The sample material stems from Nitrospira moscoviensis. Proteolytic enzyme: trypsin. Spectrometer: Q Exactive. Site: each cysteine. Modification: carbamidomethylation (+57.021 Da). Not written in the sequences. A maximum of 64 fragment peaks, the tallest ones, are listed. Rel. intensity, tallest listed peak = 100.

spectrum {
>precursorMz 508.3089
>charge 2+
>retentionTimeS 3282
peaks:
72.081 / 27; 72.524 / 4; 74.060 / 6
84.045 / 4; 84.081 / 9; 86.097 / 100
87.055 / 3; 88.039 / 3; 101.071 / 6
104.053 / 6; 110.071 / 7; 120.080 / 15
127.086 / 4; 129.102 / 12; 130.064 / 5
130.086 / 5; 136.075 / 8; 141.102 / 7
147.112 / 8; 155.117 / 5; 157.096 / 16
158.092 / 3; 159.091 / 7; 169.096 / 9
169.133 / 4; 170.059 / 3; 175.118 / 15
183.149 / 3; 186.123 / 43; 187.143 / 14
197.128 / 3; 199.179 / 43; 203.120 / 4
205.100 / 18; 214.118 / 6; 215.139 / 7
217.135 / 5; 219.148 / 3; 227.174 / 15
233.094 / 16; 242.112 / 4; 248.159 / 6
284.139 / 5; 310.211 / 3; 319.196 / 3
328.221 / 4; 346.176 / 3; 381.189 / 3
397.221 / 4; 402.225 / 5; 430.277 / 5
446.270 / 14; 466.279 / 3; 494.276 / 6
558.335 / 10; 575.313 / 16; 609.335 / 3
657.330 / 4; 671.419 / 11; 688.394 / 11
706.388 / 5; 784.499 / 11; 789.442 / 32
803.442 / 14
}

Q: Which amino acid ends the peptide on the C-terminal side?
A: Arginine (R)

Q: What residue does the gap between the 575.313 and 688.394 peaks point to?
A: It works out to 113.081, which fits leucine or isoleucine (L/I) (residue mass 113.084).

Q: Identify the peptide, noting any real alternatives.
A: LLTLEGTLR (0.99)

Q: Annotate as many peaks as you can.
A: y1 (175.118), y4 (446.270), y5 (575.313), y6 (688.394), y7 (789.442), b2 (227.174), b3 (328.221), y1-NH3 (158.092), b3-H2O (310.211), a2 (199.179), Imm-T (74.060), Imm-E-H2O (84.045), Imm-L/I (86.097)
Further peaks fit a co-eluting peptide: TMLLQAIAR, 2+, precursor 508.80. Ions: b2 (233.094), b3 (346.176), y4 (430.277), y5 (558.335), y6 (671.419), y7 (784.499)